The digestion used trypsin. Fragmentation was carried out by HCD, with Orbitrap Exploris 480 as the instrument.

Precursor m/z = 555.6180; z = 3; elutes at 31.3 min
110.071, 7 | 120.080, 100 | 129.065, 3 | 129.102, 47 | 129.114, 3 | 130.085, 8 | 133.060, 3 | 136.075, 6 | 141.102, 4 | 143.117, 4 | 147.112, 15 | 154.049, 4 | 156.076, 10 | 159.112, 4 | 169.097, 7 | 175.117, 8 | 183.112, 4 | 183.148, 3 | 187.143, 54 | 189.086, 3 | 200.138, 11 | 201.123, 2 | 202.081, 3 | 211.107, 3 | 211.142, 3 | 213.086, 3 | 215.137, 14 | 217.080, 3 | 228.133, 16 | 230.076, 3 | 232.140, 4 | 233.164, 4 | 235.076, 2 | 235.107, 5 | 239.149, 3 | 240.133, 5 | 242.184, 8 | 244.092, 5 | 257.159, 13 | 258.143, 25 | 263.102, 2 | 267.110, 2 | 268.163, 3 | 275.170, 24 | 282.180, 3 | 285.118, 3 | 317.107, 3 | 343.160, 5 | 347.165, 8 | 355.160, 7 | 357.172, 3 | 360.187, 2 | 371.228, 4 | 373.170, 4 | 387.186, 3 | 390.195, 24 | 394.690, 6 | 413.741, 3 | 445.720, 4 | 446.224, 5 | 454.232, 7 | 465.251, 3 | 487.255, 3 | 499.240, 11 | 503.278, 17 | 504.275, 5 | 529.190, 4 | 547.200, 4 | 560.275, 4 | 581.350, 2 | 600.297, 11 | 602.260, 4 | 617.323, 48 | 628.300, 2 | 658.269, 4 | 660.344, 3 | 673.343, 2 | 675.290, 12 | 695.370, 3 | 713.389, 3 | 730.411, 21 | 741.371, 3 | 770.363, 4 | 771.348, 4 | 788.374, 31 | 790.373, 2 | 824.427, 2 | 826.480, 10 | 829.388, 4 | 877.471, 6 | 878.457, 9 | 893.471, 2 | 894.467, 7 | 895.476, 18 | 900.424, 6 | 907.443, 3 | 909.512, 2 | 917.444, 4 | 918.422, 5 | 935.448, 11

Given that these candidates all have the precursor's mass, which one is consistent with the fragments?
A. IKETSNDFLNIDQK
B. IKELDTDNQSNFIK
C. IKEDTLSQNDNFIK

Choose A, IKETSNDFLNIDQK. Count of matched b and y ions: 13 for A, 3 for B and 3 for C.

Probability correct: 0.99
Peak assignments:
immonium F 120.080
y1-H2O 129.102
y1-NH3 130.085
y1 147.112
int. TS 189.086
int. LN-CO 200.138
int. SN 202.081
int. LN 228.133
int. ND 230.076
int. DF-CO 235.107
b2 242.184
int. DQ 244.092
y2-H2O 257.159
y2-NH3 258.143
int. DF 263.102
y2 275.170
int. SND 317.107
int. NID 343.160
int. IDQ 357.172
b3 371.228
y3-NH3 373.170
y3 390.195
b7(2+) 394.690
int. KETS 446.224
y4 503.278
y5-NH3 600.297
y5 617.323
b6 673.343
y6 730.411
b7-H2O 770.363
b7-NH3 771.348
b7 788.374
y7 877.471
a8 907.443
b8-NH3 918.422
b8 935.448